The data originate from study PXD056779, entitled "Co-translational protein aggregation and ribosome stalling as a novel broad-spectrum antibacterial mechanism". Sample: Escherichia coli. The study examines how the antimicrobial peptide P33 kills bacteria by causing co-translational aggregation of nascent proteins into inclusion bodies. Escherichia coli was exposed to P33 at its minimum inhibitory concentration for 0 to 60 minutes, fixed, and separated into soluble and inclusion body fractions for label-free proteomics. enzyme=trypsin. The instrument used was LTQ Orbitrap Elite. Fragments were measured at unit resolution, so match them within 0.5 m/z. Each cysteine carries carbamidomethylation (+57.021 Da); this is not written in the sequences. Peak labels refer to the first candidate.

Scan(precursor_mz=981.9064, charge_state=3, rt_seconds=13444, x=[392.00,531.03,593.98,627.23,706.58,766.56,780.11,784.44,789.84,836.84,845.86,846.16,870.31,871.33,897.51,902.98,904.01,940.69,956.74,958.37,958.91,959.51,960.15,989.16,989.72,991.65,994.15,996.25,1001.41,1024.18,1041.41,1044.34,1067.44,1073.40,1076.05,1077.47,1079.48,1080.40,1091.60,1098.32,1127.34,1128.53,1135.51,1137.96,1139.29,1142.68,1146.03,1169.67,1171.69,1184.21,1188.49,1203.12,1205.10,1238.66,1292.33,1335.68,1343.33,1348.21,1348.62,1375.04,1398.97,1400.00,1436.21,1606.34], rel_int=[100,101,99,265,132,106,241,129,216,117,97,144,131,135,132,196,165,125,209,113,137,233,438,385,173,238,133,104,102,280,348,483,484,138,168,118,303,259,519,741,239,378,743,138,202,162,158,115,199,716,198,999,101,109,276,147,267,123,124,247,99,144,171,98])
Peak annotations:
784.44: y7
897.51: y8 +I
392.00: b3 +IFM
902.98: b16^2+
959.51: b17^2+ +I
1024.18: b18^2+ +E
1137.96: b20^2+ +IN
1292.33: b23^2+ +PLV
766.56: y7-H2O
1128.53: b20-H2O^2+
Peptide call: IFMGLATIFLERDLALIEINPLVITK
Assignment confidence: good, 90%
Competing matches: none close
Formula: C139H231N31O36S | Calculated mass: 2942.6919 Da | Share of listed intensity explained: 13% | Organism: Escherichia coli | Measured neutral mass: 2942.697 Da | Residues the ladder does not order: I1-M3, G4-L16, P21-V23, I24-K26